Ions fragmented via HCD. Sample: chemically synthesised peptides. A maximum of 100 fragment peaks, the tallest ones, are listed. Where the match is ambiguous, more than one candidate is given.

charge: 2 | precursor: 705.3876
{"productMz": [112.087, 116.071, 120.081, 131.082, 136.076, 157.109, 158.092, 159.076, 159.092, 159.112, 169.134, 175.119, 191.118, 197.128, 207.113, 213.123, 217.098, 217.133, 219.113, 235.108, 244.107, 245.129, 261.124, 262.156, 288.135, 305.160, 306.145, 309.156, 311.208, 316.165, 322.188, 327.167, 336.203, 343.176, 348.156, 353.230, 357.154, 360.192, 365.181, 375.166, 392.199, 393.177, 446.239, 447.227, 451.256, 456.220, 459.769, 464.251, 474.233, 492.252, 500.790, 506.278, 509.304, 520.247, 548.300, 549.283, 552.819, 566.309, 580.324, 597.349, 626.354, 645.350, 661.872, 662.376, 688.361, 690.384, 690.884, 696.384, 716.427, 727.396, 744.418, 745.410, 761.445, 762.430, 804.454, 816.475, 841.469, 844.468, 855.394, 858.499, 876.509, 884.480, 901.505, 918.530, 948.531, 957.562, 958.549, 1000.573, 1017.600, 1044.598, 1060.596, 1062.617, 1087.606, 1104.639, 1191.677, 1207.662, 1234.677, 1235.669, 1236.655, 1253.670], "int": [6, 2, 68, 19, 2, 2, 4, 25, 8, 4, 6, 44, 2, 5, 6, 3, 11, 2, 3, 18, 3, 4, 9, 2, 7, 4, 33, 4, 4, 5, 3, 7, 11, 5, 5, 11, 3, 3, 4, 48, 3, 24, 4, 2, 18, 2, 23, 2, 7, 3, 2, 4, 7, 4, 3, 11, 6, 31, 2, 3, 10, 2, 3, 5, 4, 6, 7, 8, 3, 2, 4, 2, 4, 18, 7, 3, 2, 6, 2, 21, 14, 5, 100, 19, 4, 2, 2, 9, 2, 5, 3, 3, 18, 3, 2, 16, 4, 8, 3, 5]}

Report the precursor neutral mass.
Computed: 1408.761 Da. Method: (m/z − 1.00728) × 2.

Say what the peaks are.
175.119 -> y1+ +R | 322.188 -> y2+ +F | 566.309 -> y4+ +PF | 918.530 -> y7+ +PVR | 459.769 -> y7++ | 1017.600 -> y8+ +V | 509.304 -> y8++ | 1104.639 -> y9+ +S | 552.819 -> y9++ | 626.354 -> y10++ +F | 661.872 -> y11++ +A | 159.076 -> b2+ +SA | 306.145 -> b3+ +F | 393.177 -> b4+ +S | 688.361 -> b7+ +VPV | 844.468 -> b8+ +R | 157.109 -> y1-H2O+ | 158.092 -> y1-NH3+ | 305.160 -> y2-NH3+ | 548.300 -> y4-H2O+ | 549.283 -> y4-NH3+ | 804.454 -> y6-NH3+ | 901.505 -> y7-NH3+ | 451.256 -> y7-NH3++ | 1000.573 -> y8-NH3+ | 500.790 -> y8-NH3++ | 1087.606 -> y9-NH3+ | 1234.677 -> y10-NH3+ | 288.135 -> b3-H2O+ | 375.166 -> b4-H2O+ | 474.233 -> b5-H2O+ | 131.082 -> a2+ | 365.181 -> a4+ | 816.475 -> a8+ | 696.384 -> p-H2O++ | 169.134 -> internal VP-CO | 191.118 -> internal AF-CO | 197.128 -> internal VP | 207.113 -> internal FS-CO | 217.098 -> internal FS-H2O | 217.133 -> internal PF-CO | 219.113 -> internal AF | 235.108 -> internal FS | 245.129 -> internal PF | 353.230 -> internal PVR | 392.199 -> internal PFF | 597.349 -> internal PVRPF | 744.418 -> internal PVRPFF | 112.087 -> imm. R-NH3 | 120.081 -> imm. F

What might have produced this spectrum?
SAFSVPVRPFFR [0.99]